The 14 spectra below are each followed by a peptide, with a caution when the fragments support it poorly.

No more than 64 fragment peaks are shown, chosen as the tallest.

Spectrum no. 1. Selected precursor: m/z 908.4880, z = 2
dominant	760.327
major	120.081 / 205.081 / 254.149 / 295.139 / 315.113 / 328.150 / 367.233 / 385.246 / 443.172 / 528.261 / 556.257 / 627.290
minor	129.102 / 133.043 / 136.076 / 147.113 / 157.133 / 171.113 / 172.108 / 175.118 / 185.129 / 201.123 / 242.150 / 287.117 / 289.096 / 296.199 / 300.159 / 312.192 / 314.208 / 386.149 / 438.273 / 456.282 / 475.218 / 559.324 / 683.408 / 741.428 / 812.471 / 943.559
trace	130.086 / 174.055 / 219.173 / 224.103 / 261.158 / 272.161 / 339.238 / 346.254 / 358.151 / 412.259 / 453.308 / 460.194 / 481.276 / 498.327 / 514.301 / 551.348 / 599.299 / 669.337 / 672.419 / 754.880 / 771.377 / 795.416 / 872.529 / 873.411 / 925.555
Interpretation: ALSLLAGGLFLPGC[Carbamidomethyl]AGLAD (prob. 0.90)
PTMs: carbamidomethylation on C14
Mass error: +0.8 ppm
Order taken from the database: A1-L2, A6-G8, L9-F10, P12-L17, A18-D19
Peaks accounted for:
120.081  imm(F)
133.043  imm(C(cam))
157.133  a2
185.129  b2
205.081  y2
242.150  int(LAG)
254.149  b3-H2O
272.161  b3
289.096  int(GC[Carbamidomethyl]A)
296.199  int(LSL-H2O)
314.208  int(LSL)
315.113  int(PGC[Carbamidomethyl])
367.233  b4-H2O
385.246  b4
386.149  int(PGC[Carbamidomethyl]A)
443.172  int(PGC[Carbamidomethyl]AG)
498.327  b5
551.348  b6-H2O
556.257  int(PGC[Carbamidomethyl]AGL)
683.408  b8
760.327  y8
873.411  y9
925.555  b10-H2O
943.559  b10

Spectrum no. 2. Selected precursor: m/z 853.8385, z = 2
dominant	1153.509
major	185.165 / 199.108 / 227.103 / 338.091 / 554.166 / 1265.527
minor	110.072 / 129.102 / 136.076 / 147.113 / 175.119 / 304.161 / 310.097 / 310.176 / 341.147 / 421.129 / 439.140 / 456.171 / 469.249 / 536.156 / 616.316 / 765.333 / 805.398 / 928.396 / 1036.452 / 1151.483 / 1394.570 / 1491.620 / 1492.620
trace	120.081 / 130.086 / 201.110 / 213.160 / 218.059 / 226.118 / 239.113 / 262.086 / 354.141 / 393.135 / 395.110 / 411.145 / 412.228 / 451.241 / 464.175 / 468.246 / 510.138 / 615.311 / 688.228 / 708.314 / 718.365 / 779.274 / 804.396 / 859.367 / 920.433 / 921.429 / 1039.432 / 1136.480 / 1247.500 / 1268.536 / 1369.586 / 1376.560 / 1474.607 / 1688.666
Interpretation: C[Pyro-carbamidomethyl]GHTDPQYGPFC[Carbamidomethyl]ER (prob. 0.70)
Peaks accounted for:
110.072  imm(H)
120.081  imm(F)
136.076  imm(Y)
175.119  y1
226.118  int(PQ)
239.113  int(HT)
304.161  y2
310.097  a3
338.091  b3
341.147  int(DPQ)
354.141  int(HTD)
411.145  a4
421.129  b4-H2O
439.140  b4
536.156  b5-H2O
554.166  b5
708.314  y5
765.333  y6
779.274  b7
928.396  y7
1039.432  y8-NH3
1136.480  y9-NH3
1153.509  y9
1268.536  y10
1369.586  y11

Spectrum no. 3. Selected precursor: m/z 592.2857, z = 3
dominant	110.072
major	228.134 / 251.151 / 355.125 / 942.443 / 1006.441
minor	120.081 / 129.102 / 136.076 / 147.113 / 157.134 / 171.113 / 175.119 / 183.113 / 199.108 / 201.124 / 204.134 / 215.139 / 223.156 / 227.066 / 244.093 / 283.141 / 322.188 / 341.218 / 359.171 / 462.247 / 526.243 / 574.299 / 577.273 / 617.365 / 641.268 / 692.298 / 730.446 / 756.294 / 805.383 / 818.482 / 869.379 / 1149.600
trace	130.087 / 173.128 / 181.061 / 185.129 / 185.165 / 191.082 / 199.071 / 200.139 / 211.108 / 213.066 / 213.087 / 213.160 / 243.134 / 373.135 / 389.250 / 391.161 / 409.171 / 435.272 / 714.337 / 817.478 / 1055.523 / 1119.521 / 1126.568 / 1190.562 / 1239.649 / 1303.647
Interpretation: EDQVIALHIDN[Deamidated]GFM[Oxidation]R (prob. 0.99)
PTMs: deamidation on N11 and oxidation on M14
Mass error: -0.2 ppm
Order taken from the database: E1-Q3, G12-M14
Peaks accounted for:
110.072  imm(H)
120.081  imm(F)
175.119  y1
227.066  b2-H2O
322.188  int(ALH)
341.218  int(QVI)
355.125  b3-H2O
373.135  b3
435.272  int(IALH)
462.247  y4-CH4SO
526.243  y4
577.273  y5-CH4SO
641.268  y5
692.298  y6-CH4SO
756.294  y6
805.383  y7-CH4SO
869.379  y7
942.443  y8-CH4SO
1006.441  y8
1055.523  y9-CH4SO
1119.521  y9
1126.568  y10-CH4SO
1190.562  y10
1239.649  y11-CH4SO
1303.647  y11

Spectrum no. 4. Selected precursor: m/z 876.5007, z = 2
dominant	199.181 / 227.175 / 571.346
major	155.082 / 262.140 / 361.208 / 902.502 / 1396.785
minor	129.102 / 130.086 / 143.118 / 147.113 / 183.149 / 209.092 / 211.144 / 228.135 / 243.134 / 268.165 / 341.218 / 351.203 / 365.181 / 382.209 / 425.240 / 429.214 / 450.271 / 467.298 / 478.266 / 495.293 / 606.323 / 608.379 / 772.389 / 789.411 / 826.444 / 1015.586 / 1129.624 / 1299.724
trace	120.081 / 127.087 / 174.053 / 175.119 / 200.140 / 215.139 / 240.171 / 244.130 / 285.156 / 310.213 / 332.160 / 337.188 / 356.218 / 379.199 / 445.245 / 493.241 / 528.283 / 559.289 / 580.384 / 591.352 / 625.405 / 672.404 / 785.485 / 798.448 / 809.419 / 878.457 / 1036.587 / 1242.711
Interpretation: ILEPGLNLLW[Dioxidation]PIVDK (prob. 0.90)
PTMs: dioxidation on W10
Mass error: -0.0 ppm
Order taken from the database: P11-I12
Peaks accounted for:
127.087  int(PG-CO)
129.102  y1-H2O
130.086  y1-NH3
147.113  y1
155.082  int(PG)
183.149  int(PI-CO)
199.181  a2
200.140  int(LN-CO)
211.144  int(PI)
215.139  int(LE-CO)
227.175  b2
228.135  int(LN)
243.134  int(LE)
244.130  y2-H2O
262.140  y2
268.165  int(PGL)
285.156  int(GLN)
310.213  int(PIV)
332.160  int(LW[Dioxidation])
341.218  int(LNL)
356.218  b3
361.208  y3
382.209  int(PGLN)
425.240  int(PIVD)
429.214  int(LW[Dioxidation]P)
445.245  int(LLW[Dioxidation])
495.293  int(PGLNL)
528.283  int(W[Dioxidation]PIV)
559.289  int(NLLW[Dioxidation])
571.346  y5
608.379  int(PGLNLL)
772.389  y6-NH3
789.411  y6
902.502  y7
1015.586  y8
1129.624  y9
1242.711  y10
1299.724  y11
1396.785  y12

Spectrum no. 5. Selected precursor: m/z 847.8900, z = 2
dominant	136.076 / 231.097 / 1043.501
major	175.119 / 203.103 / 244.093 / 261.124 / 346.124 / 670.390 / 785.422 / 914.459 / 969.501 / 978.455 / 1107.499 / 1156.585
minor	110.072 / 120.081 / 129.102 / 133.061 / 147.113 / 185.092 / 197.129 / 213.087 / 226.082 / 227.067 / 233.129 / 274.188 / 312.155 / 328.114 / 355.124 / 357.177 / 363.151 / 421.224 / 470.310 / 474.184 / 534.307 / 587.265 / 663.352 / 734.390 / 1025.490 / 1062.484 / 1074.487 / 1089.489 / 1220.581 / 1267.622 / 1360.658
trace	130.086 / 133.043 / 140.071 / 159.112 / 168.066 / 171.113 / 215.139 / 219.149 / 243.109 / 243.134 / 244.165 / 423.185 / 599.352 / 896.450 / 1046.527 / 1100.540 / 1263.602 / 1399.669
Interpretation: TEDQLEEDAELM[Oxidation]VR picked at isotope +1 (prob. 0.90)
PTMs: oxidation on M12
Order taken from the database: T1-E2, E7-D8
Peaks accounted for:
175.119  y1
203.103  a2
213.087  b2-H2O
231.097  b2
274.188  y2
328.114  b3-H2O
346.124  b3
357.177  int(DQL)
421.224  y3
470.310  y4-CH4SO
474.184  b4
534.307  y4
587.265  b5
599.352  y5-CH4SO
663.352  y5
670.390  y6-CH4SO
734.390  y6
914.459  y8-CH4SO
978.455  y8
1043.501  y9-CH4SO
1089.489  y9-H2O
1107.499  y9
1156.585  y10-CH4SO
1220.581  y10
1399.669  y12-CH4SO

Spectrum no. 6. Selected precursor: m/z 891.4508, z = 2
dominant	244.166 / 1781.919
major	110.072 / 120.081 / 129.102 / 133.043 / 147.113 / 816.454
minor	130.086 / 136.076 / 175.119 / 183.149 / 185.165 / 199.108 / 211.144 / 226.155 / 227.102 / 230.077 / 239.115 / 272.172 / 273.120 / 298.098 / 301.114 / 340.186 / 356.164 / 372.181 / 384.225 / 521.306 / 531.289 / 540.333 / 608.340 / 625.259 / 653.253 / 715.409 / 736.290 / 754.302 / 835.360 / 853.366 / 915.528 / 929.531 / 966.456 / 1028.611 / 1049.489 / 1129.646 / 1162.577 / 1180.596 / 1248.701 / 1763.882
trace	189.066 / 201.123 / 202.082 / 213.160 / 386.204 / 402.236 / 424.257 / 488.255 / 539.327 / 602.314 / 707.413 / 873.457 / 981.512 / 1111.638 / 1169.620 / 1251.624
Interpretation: C[Pyro-carbamidomethyl]VLC[Carbamidomethyl]HTVLTLAEGTPK (prob. 0.70)
Peaks accounted for:
110.072  imm(H)
129.102  y1-H2O
130.086  y1-NH3
133.043  imm(C(cam))
147.113  y1
185.165  int(VL-CO)
199.108  int(TP)
201.123  int(TV)
213.160  int(VL)
226.155  y2-H2O
239.115  int(HT)
244.166  y2
298.098  int(C[Carbamidomethyl]H)
356.164  b3
384.225  y4-H2O
402.236  y4
602.314  y6
625.259  a5
653.253  b5
736.290  b6-H2O
754.302  b6
816.454  y8
835.360  b7-H2O
853.366  b7
929.531  y9
966.456  b8
1028.611  y10
1049.489  b9-H2O
1111.638  y11-H2O
1129.646  y11
1162.577  b10-H2O
1180.596  b10
1248.701  y12-H2O
1251.624  b11

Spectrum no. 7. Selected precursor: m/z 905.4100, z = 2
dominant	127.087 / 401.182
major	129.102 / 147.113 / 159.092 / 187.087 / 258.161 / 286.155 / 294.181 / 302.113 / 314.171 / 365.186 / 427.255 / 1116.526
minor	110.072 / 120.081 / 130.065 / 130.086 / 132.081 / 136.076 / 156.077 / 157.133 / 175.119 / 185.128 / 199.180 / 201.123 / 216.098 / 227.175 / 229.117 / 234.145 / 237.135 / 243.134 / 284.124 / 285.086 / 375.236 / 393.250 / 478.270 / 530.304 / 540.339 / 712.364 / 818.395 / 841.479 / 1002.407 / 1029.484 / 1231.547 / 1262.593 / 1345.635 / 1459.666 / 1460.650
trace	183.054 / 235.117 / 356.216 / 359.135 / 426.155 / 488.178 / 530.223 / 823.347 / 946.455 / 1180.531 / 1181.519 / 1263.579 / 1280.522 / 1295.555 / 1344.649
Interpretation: VWDLDSM[Oxidation]QC[Carbamidomethyl]QHVFK picked at isotope +1 (prob. 0.99)
PTMs: oxidation on M7 and carbamidomethylation on C9
Order taken from the database: V1-W2, S6-M7, C9-Q10
Peaks accounted for:
110.072  imm(H)
120.081  imm(F)
129.102  y1-H2O
130.086  y1-NH3
147.113  y1
159.092  imm(W)
258.161  a2
286.155  b2
294.181  y2
375.236  y3-H2O
393.250  y3
401.182  b3
426.155  int(C[Carbamidomethyl]QH)
530.223  int(WDLD)
530.304  y4
818.395  y6
823.347  b13-NH3++
946.455  y7
1116.526  y9-CH4SO
1180.531  y9
1231.547  y10-CH4SO
1295.555  y10
1459.666  y12-CH4SO

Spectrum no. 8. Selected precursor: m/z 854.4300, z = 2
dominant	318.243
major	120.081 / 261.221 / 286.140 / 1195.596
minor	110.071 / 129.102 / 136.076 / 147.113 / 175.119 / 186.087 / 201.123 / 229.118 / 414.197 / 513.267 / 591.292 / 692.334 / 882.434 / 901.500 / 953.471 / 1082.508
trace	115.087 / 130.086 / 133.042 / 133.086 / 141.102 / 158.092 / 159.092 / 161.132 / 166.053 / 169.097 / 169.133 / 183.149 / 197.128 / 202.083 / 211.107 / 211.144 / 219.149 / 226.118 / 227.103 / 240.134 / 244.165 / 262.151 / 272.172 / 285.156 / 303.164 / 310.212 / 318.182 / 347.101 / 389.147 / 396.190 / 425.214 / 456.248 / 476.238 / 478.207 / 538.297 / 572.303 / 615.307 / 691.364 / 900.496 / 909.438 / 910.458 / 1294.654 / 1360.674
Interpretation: [Formyl]-SLGQVLEASQELYSR (prob. 0.85)
PTMs: formylation on the N-terminus
Mass error: -1.2 ppm
Order taken from the database: S1-L2, S9-E11
Peaks accounted for:
136.076  imm(Y)
158.092  y1-NH3
175.119  y1
201.123  a2
211.107  b2-H2O
229.118  b2
262.151  y2
285.156  int(GQV)
286.140  b3
396.190  b4-H2O
414.197  b4
425.214  y3
513.267  b5
538.297  y4
882.434  y7
953.471  y8
1082.508  y9
1195.596  y10
1294.654  y11

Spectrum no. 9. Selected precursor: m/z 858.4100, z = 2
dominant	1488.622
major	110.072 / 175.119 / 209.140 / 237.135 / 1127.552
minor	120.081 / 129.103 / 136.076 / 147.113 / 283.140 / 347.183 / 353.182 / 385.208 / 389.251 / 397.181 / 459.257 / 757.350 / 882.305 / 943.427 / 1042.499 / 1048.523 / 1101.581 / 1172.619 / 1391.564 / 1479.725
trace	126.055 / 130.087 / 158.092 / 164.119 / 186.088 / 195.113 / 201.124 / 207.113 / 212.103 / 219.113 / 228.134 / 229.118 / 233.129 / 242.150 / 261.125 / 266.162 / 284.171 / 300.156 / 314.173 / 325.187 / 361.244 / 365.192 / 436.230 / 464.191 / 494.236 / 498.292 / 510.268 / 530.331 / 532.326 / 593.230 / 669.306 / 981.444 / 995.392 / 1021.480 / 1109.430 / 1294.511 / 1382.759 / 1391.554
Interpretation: YPNANIVWSQEEHK picked at isotope +1 (prob. 0.60); YPN[Deamidated]ANIVWSQEEHK (prob. 0.10); YPNAN[Deamidated]IVWSQEEHK (prob. 0.10)
Deamidation and a 13C precursor both add about 1 Da.
Peaks accounted for, taking the likeliest candidate:
110.072  imm(H)
129.103  y1-H2O
130.087  y1-NH3
136.076  imm(Y)
147.113  y1
233.129  a2
261.125  b2
266.162  y2-H2O
284.171  y2
757.350  y6
943.427  y7
1042.499  y8

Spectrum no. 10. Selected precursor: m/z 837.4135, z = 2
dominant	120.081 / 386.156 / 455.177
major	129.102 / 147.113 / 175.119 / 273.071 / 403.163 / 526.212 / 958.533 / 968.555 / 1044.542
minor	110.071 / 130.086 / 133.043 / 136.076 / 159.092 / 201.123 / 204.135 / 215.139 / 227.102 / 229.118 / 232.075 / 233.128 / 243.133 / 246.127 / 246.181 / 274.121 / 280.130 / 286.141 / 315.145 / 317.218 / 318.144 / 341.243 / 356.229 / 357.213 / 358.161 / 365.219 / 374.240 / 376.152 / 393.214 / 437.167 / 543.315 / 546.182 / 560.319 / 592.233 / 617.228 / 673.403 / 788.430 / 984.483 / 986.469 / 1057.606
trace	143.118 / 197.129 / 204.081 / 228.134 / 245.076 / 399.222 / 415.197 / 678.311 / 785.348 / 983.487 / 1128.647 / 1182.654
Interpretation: [Formyl]-DELC[Carbamidomethyl]AVGLDLWQVK (prob. 0.90)
PTMs: formylation on the N-terminus and carbamidomethylation on C4
Mass error: -0.4 ppm
Order taken from the database: D1-E2, G7-L8
Peaks accounted for:
129.102  y1-H2O
130.086  y1-NH3
133.043  imm(C(cam))
147.113  y1
159.092  imm(W)
228.134  int(AVG)
245.076  a2
246.181  y2
273.071  b2
286.141  int(GLD)
356.229  y3-H2O
357.213  y3-NH3
358.161  a3
374.240  y3
386.156  b3
399.222  int(GLDL)
403.163  int(ELC[Carbamidomethyl])
415.197  int(DLW)
546.182  b4
560.319  y4
617.228  b5
673.403  y5
788.430  y6
958.533  y8
1057.606  y9
1128.647  y10

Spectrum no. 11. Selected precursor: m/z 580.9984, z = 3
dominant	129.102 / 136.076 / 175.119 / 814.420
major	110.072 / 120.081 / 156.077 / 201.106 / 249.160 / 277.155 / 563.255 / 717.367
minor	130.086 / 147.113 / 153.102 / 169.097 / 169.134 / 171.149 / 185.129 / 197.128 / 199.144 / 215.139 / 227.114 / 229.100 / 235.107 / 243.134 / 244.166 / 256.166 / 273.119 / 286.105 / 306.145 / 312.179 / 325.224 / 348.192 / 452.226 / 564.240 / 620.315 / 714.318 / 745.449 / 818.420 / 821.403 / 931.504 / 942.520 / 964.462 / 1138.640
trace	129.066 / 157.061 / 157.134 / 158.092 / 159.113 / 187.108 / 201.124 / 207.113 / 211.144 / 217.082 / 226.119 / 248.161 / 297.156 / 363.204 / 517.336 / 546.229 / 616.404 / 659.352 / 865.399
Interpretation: LYAALAPVKPPPAPQAH (prob. 0.99)
PTMs: none
Mass error: +0.6 ppm
Order taken from the database: L1-Y2, A4-A6, P7-V8, P12-A13, P14-Q15
Peaks accounted for:
110.072  imm(H)
136.076  imm(Y)
156.077  y1
227.114  y2
249.160  a2
256.166  int(AAL)
277.155  b2
297.156  int(APQ)
306.145  int(YAA)
325.224  int(PVK)
348.192  b3
363.204  int(PPPA)
452.226  y4
620.315  y6
717.367  y7
814.420  y8
942.520  y9
1138.640  y11

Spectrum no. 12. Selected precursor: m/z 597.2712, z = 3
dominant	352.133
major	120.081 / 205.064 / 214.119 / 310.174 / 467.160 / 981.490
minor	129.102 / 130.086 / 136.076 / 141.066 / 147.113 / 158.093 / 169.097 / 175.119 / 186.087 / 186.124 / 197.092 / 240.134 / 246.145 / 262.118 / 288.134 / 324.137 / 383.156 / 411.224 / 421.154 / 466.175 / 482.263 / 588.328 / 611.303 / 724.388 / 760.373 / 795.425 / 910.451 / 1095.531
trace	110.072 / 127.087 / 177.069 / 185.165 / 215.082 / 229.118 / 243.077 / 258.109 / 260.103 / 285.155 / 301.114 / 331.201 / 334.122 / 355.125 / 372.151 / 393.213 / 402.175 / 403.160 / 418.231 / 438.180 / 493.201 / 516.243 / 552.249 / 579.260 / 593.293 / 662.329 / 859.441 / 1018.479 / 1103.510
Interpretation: M[Oxidation]GGPTNIDEVGDYLHR (prob. 0.65)
Peaks accounted for:
110.072  imm(H)
136.076  imm(Y)
141.066  b2-CH4SO
158.093  y1-NH3
175.119  y1
177.069  a2
205.064  b2
588.328  y4
760.373  y6
859.441  y7
1103.510  y9

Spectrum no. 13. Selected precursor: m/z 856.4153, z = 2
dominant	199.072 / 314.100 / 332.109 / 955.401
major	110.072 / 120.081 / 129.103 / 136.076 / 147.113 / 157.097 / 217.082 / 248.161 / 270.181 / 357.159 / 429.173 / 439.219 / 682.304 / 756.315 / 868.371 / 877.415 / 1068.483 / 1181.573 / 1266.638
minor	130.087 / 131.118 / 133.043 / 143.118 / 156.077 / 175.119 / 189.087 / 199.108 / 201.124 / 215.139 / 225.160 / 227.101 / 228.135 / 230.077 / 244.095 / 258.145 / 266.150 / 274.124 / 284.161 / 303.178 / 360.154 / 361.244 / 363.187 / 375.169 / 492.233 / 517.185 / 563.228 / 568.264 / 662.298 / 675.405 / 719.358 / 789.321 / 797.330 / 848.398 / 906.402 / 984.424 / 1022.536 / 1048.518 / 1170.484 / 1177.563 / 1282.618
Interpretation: GVLC[Carbamidomethyl]TLLSADNEYEK (prob. 0.99)
PTMs: carbamidomethylation on C4
Mass error: +1.5 ppm
Order taken from the database: G1-V2, Y13-E14
Peaks accounted for:
129.103  a2
130.087  y1-NH3
133.043  imm(C(cam))
136.076  imm(Y)
147.113  y1
157.097  b2
258.145  y2-H2O
270.181  b3
357.159  int(LC[Carbamidomethyl]T-H2O)
375.169  int(LC[Carbamidomethyl]T)
439.219  y3
568.264  y4
682.304  y5
797.330  y6
868.371  y7
955.401  y8
1068.483  y9
1181.573  y10
1282.618  y11

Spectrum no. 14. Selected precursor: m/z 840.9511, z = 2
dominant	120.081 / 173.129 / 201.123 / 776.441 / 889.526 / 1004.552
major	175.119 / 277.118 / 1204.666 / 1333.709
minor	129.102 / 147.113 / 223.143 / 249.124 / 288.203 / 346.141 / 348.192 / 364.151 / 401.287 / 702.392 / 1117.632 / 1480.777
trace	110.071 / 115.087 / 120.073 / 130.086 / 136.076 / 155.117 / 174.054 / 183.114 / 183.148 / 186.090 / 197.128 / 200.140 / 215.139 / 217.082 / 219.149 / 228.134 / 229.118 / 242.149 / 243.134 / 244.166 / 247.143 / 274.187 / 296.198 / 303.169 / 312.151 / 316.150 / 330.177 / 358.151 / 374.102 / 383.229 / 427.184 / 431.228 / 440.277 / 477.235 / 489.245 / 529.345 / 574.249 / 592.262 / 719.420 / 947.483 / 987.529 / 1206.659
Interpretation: TVFESLDIGW[Trp->Kynurenin]QLLR (prob. 0.90)
PTMs: oxidation to kynurenine on W10
Mass error: -0.4 ppm
Order taken from the database: T1-V2
Peaks accounted for:
120.081  imm(F)
173.129  a2
175.119  y1
183.114  b2-H2O
201.123  b2
217.082  int(ES)
219.149  int(VF-CO)
229.118  int(LD)
242.149  int(QL)
247.143  int(VF)
249.124  int(FE-CO)
277.118  int(FE)
288.203  y2
316.150  int(SLD)
346.141  int(FES-H2O)
348.192  b3
364.151  int(FES)
401.287  y3
477.235  b4
489.245  int(IGW[Trp->Kynurenin]Q)
529.345  y4
702.392  y5-NH3
719.420  y5
776.441  y6
889.526  y7
987.529  y8-NH3
1004.552  y8
1117.632  y9
1204.666  y10
1333.709  y11
1480.777  y12

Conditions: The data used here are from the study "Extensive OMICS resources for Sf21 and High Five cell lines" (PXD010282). Species in the dataset: Spodoptera frugiperda and Trichoplusia ni. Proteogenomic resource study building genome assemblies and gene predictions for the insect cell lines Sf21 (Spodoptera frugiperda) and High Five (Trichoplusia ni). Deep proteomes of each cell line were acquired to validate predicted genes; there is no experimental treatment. The digestion used trypsin. Where isotope peaks gave a fragment's charge, it was converted to its singly charged m/z.